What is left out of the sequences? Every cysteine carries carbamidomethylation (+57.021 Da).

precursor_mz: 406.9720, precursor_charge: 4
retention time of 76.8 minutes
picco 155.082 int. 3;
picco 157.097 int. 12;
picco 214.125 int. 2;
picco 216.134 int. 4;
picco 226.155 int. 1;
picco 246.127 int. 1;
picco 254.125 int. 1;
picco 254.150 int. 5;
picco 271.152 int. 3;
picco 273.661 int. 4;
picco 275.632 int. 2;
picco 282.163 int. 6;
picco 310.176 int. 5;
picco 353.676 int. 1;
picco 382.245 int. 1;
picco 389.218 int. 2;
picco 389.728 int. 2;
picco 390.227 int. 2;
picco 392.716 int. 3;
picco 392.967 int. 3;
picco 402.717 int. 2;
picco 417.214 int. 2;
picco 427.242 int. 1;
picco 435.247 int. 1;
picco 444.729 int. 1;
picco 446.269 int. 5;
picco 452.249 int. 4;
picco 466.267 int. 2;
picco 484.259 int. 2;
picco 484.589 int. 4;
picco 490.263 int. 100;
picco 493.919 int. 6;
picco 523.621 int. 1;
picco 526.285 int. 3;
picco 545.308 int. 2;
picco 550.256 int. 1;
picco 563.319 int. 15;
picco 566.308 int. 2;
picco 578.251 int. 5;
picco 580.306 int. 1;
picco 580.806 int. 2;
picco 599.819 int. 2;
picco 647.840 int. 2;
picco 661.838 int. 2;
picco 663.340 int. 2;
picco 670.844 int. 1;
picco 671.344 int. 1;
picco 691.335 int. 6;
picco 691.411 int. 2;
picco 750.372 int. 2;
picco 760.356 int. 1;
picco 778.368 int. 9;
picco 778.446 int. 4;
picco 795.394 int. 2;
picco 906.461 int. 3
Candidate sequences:
1. GVNRFCLSKPGVYK (99%)
Chemical formula: C73H117N21O19S
Calculated mass: 1623.8555 Da
Mass error: +2.1 ppm
Backbone bonds with an ion: 11 of 13
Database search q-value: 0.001
Observed mass: 1623.859 Da
Order taken from the database: G11-V12, Y13-K14
Peak annotations:
* 155.082 = int(PG)
* 157.097 = b2
* 214.125 = b4(2+)
* 216.134 = int(SK)
* 226.155 = int(KP)
* 254.150 = int(PGV)
* 271.152 = int(NR)
* 282.163 = y5(2+)
* 310.176 = y2
* 382.245 = int(KPGV)
* 389.728 = y7(2+)
* 392.716 = y13(4+)
* 392.967 = y13(4+) iso1
* 402.717 = parent-17(4+)
* 417.214 = int(PGVY)
* 427.242 = b4
* 446.269 = y8(2+)
* 452.249 = y11(3+)
* 466.267 = y4
* 490.263 = y12(3+)
* 526.285 = y9(2+)
* 563.319 = y5
* 578.251 = int(NRFC)
* 580.306 = b10(2+)
* 580.806 = b10(2+) iso1
* 599.819 = y10(2+)
* 691.411 = y6
* 778.446 = y7

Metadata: The material is from Homo sapiens. Structural interactome profiling of the nuclear pore complex by cross-linking mass spectrometry on intact nuclei isolated from HEK293 cells. Nuclei were cross-linked with an enrichable cross-linker, and the cross-linked peptides were enriched and fractionated before LC-MS. Conditions of this sample: run type: fraction series; strain: HEK293; material: isolated nuclei; treatment: cross-linked with Azide-A-DSBSO; dose: 4 mM; extract: DBCO-enriched cross-linked peptides. Digest: trypsin. Instrument = Orbitrap Exploris 480; fragmentation = HCD.